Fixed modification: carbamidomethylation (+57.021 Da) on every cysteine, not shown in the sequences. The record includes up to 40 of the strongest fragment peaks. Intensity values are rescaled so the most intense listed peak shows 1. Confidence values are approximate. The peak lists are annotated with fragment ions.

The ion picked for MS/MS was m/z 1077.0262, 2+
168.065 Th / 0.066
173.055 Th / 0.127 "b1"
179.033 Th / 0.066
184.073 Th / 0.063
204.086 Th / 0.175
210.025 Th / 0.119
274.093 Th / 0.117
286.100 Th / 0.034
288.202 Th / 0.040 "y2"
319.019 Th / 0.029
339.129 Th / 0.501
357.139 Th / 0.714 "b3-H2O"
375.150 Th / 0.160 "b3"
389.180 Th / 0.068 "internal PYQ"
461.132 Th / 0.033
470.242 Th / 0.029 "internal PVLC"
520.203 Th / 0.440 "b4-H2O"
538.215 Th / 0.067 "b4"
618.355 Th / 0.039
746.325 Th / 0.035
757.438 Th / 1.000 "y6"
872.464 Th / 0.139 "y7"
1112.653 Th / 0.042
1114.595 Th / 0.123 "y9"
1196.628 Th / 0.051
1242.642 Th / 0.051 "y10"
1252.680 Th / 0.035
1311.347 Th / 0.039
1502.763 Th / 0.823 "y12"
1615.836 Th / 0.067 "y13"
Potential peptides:
1. [Carbamyl]-ETTYIPYQLEDPVLCLR, strong, 90%
Modifications: carbamylation on the N-terminus
Molecular formula: C96H149N23O31S
Theoretical neutral mass: 2152.0511 Da
Bonds covered: 9 of 16
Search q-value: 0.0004
Source protein: Alpha-2-macroglobulin isoform X1 (LOC106612536, A0ABM3FAW8)
Position in protein: 642-658
Neutral mass: 2152.038 Da

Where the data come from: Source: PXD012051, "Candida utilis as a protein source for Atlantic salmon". The sample was obtained from Salmo salar. Atlantic salmon were fed a fishmeal control diet or diets with soybean meal and/or Candida utilis yeast to study distal intestine responses and plasma proteome changes. Plasma from four fish per diet (fishmeal, soybean meal, soybean meal plus 200 g/kg C. utilis, fishmeal plus 200 g/kg C. utilis) was sampled after 30 days of feeding and analysed by label-free proteomics. Recorded for this sample: material: blood plasma. Proteolysis: trypsin. What were the spectra measured on? Q Exactive.